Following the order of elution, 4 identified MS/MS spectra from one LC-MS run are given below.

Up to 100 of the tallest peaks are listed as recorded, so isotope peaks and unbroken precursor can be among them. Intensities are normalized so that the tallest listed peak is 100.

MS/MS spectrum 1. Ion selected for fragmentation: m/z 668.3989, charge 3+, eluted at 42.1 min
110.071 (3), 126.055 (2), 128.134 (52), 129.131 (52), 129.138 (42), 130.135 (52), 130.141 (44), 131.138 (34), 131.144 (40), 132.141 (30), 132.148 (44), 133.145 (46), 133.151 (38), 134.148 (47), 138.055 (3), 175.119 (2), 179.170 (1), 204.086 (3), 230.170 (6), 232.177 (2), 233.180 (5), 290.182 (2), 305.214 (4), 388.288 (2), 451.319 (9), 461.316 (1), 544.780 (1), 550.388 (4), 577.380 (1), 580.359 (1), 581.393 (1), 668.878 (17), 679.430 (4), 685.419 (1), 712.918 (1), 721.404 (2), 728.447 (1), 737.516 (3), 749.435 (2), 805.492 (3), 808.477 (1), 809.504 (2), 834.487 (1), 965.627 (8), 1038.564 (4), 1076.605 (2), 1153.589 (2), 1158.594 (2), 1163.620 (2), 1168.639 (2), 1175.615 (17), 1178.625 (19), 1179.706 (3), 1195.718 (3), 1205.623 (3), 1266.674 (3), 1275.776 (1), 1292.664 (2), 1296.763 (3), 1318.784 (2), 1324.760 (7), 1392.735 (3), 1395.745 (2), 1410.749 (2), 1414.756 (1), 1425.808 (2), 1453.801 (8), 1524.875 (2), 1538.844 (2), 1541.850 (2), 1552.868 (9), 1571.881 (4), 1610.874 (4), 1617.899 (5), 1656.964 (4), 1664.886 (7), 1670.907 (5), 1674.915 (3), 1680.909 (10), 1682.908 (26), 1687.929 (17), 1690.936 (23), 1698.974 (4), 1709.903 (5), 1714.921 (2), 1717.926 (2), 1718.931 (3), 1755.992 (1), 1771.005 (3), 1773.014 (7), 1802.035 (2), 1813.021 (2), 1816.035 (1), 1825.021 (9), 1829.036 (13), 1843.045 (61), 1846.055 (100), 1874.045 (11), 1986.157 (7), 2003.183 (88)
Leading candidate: (+304.21)-K(+304.21)IDTEEEVK(+304.21)
Est. probability: 90%
Not ruled out: none found
Labelled peaks: 2003.18: precursor; 130.14: reporter; 128.13: reporter; 129.13: reporter; 134.15: reporter; 133.15: reporter; 132.15: reporter; 130.14: reporter; 129.14: reporter; 131.14: reporter; 133.15: reporter; 131.14: reporter; 132.14: reporter; 1552.87: b8; 451.32: y1; 965.63: b3; 1453.80: b7; 1324.76: b6; 1038.56: y6; 679.43: y3; 305.21: cleaved tag; 550.39: y2; 1296.76: a6; 737.52: b1; 1266.67: y8; 1195.72: b5; 1425.81: a7; 1153.59: y7; 1524.88: a8; 808.48: y4

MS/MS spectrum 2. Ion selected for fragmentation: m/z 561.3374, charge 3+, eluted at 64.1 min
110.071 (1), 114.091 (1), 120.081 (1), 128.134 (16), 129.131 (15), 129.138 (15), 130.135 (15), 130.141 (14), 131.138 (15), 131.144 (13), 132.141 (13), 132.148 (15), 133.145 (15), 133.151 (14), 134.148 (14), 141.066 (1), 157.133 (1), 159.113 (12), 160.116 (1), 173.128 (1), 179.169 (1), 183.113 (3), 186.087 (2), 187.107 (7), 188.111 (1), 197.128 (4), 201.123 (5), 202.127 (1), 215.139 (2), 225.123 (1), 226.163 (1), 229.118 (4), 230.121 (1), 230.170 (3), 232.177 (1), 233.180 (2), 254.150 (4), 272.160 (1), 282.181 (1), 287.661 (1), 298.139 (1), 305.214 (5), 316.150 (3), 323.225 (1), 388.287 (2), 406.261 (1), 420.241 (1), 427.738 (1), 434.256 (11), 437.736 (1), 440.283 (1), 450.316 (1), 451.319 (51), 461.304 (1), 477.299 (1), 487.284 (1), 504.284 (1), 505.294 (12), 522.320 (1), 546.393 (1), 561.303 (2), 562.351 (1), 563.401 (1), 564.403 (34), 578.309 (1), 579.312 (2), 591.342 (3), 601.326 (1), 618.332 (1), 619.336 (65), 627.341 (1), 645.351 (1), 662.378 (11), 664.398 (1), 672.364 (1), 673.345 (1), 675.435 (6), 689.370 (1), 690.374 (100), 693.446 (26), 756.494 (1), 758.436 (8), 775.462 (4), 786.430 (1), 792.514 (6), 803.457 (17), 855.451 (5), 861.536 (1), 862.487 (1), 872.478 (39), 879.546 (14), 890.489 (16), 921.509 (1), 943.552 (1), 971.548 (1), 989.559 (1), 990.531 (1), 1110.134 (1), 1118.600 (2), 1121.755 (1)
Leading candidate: (+304.21)-EANAISVELK(+304.21)
Est. probability: 99%
Not ruled out: none found
Labelled peaks: 690.37: b4; 619.34: b3; 451.32: y1; 872.48: b6-H2O; 564.40: y2; 693.45: y3; 803.46: b5; 128.13: reporter; 890.49: b6; 132.15: reporter; 129.13: reporter; 130.14: reporter; 131.14: reporter; 129.14: reporter; 133.15: reporter; 134.15: reporter; 130.14: reporter; 879.55: y5; 133.15: reporter; 131.14: reporter; 132.14: reporter; 159.11: int. SV-CO; 505.29: b2; 434.26: b1; 662.38: a4; 187.11: int. SV; 792.51: y4; 675.44: y3-H2O; 305.21: cleaved tag; 201.12: int. IS; 775.46: a5; 229.12: int. VE; 254.15: int. AIS-H2O; 183.11: int. IS-H2O; 316.15: int. SVE; 591.34: a3; 186.09: int. AN; 1118.60: b8; 672.36: b4-H2O; 487.28: b2-H2O; 971.55: b7-H2O; 861.54: y5-H2O; 673.35: b4-NH3; 160.12: int. SV-CO iso1; 226.16: y1++; 406.26: a1; 272.16: int. AIS; 188.11: int. SV iso1; 477.30: a2; 786.43: b5-NH3; 601.33: b3-H2O; 298.14: int. SVE-H2O; 546.39: y2-H2O; 230.12: int. VE iso1; 202.13: int. IS iso1; 173.13: int. IS-CO; 989.56: b7

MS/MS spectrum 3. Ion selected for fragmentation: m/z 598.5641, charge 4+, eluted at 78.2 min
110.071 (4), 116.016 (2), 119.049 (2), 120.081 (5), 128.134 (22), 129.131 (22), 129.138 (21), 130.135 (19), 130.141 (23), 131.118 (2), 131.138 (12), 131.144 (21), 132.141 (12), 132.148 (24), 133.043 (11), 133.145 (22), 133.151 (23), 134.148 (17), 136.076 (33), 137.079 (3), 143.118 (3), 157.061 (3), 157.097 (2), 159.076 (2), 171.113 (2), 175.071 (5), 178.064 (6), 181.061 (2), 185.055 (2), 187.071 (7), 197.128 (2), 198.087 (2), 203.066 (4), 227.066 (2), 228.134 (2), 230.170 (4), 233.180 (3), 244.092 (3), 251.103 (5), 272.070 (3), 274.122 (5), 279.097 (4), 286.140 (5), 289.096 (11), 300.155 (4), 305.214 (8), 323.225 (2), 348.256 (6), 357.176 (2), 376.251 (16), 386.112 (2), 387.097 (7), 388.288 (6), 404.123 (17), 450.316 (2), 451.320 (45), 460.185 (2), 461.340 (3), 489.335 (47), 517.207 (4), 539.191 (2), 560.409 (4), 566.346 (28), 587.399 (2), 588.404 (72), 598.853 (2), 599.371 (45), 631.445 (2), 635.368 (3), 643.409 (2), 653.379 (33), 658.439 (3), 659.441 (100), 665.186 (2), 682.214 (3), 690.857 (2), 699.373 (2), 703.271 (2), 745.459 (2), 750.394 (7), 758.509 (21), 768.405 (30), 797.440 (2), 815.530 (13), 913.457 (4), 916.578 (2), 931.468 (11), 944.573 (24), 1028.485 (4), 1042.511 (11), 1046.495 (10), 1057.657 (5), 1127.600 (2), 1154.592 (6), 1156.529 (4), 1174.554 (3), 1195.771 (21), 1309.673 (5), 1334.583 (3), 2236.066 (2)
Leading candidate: (+304.21)-ALVAVGEIC(+57.02)QDYDSDK(+304.21)
Est. probability: 99%
Not ruled out: none found
Labelled peaks: 659.44: b4; 588.40: b3; 489.34: b2; 451.32: y1; 653.38: y3; 136.08: imm(Y); 768.41: y4; 566.35: y2; 944.57: b7; 132.15: reporter; 130.14: reporter; 133.15: reporter; 128.13: reporter; 129.13: reporter; 133.15: reporter; 131.14: reporter; 758.51: b5; 129.14: reporter; 130.14: reporter; 134.15: reporter; 404.12: int. C(+57.02)QD; 376.25: b1; 815.53: b6; 131.14: reporter; 132.14: reporter; 931.47: y5; 133.04: imm(C(cam)); 289.10: int. C(+57.02)Q; 1046.50: y6; 305.21: cleaved tag; 187.07: int. GE; 750.39: y4-H2O; 348.26: a1; 251.10: int. DY-CO; 286.14: int. VGE; 1057.66: b8; 274.12: int. IC(+57.02); 175.07: int. DS-CO; 203.07: int. DS; 560.41: a3; 279.10: int. DY; 300.16: int. GEI; 913.46: y5-H2O; 1028.49: y6-H2O; 517.21: int. IC(+57.02)QD; 143.12: int. VA-CO; 1174.55: y7; 635.37: y3-H2O; 244.09: int. QD; 461.34: a2; 1334.58: y8; 137.08: imm(Y) iso1; 157.10: int. VG; 171.11: int. VA; 357.18: int. AVGE; 916.58: a7; 631.45: a4; 460.19: int. GEIC(+57.02); 185.06: int. DS-H2O; 159.08: int. GE-CO; 228.13: int. AVG

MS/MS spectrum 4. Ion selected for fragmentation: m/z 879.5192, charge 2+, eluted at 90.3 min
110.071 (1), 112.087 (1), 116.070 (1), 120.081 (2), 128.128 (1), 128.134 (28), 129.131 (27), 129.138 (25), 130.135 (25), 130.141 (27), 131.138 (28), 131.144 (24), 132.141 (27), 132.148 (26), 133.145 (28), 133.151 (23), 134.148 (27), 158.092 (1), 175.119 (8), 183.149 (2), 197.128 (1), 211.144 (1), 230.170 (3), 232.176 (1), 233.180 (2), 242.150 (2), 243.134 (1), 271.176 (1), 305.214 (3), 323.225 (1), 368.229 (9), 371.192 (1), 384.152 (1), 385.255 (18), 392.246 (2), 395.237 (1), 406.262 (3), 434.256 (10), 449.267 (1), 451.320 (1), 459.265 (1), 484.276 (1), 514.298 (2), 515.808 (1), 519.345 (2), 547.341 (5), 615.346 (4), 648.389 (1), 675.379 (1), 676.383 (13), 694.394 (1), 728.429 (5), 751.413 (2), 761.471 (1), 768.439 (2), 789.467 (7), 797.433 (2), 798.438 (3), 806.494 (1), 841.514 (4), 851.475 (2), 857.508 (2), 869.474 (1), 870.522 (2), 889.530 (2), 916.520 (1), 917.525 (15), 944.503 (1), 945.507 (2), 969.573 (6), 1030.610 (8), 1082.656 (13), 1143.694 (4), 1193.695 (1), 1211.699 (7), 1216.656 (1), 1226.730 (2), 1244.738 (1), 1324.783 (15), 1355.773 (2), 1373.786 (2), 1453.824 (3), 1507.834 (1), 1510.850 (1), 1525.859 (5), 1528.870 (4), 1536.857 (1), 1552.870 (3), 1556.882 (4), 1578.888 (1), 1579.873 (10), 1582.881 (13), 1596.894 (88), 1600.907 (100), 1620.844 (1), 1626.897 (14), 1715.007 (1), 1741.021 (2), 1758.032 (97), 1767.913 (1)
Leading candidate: (+304.21)-ELELQILTEPIR
Est. probability: 99%
Not ruled out: none found
Labelled peaks: 1758.03: precursor; 128.13: reporter; 131.14: reporter; 133.15: reporter; 130.14: reporter; 129.13: reporter; 134.15: reporter; 132.14: reporter; 132.15: reporter; 130.14: reporter; 129.14: reporter; 131.14: reporter; 133.15: reporter; 385.26: y3; 917.53: b5; 1324.78: y11; 1082.66: y9; 676.38: b3; 434.26: b1; 368.23: y3-NH3; 175.12: y1; 1030.61: b6; 1211.70: y10; 789.47: b4; 969.57: y8; 728.43: y6; 547.34: b2; 841.51: y7; 1143.69: b7; 615.35: y5; 406.26: a1; 305.21: cleaved tag; 1373.79: b9; 519.35: a2; 514.30: y4; 1355.77: b9-H2O; 870.52: precursor-H2O++; 889.53: a5; 1226.73: b8-H2O; 484.28: int. LELQ; 648.39: a3; 1244.74: b8; 271.18: y2-NH3; 761.47: a4; 158.09: y1-NH3; 371.19: int. ELQ; 1193.70: y10-H2O; 128.13: reporter; 112.09: imm(R-NH3)

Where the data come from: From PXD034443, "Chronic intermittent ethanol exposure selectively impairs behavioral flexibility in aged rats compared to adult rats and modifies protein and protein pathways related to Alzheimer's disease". Sample organism: Rattus norvegicus. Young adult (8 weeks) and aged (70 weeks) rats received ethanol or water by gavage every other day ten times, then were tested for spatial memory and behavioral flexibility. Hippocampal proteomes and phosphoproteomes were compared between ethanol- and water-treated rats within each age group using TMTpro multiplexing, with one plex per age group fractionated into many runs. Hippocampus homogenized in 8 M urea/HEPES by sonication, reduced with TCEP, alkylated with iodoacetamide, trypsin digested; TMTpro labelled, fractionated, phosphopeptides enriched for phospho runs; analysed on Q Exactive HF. Proteolysis: trypsin. MS used: Q Exactive HF.